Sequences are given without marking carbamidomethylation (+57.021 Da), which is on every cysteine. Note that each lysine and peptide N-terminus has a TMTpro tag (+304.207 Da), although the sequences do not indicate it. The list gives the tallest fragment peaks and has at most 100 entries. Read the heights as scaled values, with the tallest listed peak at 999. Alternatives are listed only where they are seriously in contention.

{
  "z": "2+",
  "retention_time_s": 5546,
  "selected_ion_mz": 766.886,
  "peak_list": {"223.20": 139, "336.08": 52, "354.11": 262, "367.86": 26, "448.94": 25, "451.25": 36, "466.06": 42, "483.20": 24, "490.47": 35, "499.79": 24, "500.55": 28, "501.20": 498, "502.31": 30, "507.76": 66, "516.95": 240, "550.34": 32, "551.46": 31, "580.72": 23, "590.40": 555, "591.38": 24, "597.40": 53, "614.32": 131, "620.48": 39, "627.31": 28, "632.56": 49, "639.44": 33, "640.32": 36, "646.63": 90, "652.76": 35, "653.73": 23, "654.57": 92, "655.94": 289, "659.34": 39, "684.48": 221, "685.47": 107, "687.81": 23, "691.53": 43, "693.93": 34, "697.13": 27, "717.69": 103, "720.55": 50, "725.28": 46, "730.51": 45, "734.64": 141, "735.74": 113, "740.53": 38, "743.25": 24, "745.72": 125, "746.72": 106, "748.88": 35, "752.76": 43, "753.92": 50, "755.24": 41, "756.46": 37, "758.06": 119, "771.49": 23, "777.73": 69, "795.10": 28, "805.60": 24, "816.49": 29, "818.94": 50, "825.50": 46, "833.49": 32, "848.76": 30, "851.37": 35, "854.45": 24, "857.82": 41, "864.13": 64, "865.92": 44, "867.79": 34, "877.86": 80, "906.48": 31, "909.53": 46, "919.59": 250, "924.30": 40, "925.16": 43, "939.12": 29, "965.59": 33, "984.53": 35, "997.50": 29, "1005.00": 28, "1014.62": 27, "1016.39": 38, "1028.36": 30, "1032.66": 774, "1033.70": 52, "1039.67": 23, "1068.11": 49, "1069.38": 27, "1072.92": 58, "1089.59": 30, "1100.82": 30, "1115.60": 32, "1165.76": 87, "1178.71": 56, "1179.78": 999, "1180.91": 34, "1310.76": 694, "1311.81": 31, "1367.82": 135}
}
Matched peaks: y2 = 223.20, y3 = 354.11, y4-H2O = 483.20, y4 = 501.20, y4 iso1 = 502.31, y5 = 614.32, b3 = 632.56, precursor-H2O^2 = 758.06, b6 = 919.59, b7-H2O = 1014.62, y9 = 1016.39, b7 = 1032.66, b7 iso1 = 1033.70, y10 = 1115.60, b8 = 1179.78, b8 iso1 = 1180.91, b9 = 1310.76, b9 iso1 = 1311.81, b10 = 1367.82
Match: LVDESALFMGM(ox) - 99%
PTMs: oxidation on M11
Elemental formula: C61[13C]7H110N12[15N]2O21S2
Share of listed intensity explained: 47%
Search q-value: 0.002
Cleavage: one end was not made by the enzyme

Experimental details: Organism of origin: Streptomyces venezuelae. The study asks how the response regulator MtrA controls development in Streptomyces venezuelae, whose deletion mutant is bald on R2YE but sporulates on MYM agar. Wild-type and mtrA deletion strains were grown on MYM or R2YE (without glucose) agar and compared by TMT-multiplexed proteomics. Sample conditions: strain: NRRL B-65442; material: mycelium from agar colonies; time: 5 days; mixed channels: wild type and mtrA deletion, each on MYM agar and R2YE agar; genome: NZ_CP018074.1. Proteins were subjected to digestion with trypsin. MS/MS on Orbitrap Eclipse, fragmentation by CID. Fragments were measured at unit resolution, so match them within 0.5 m/z.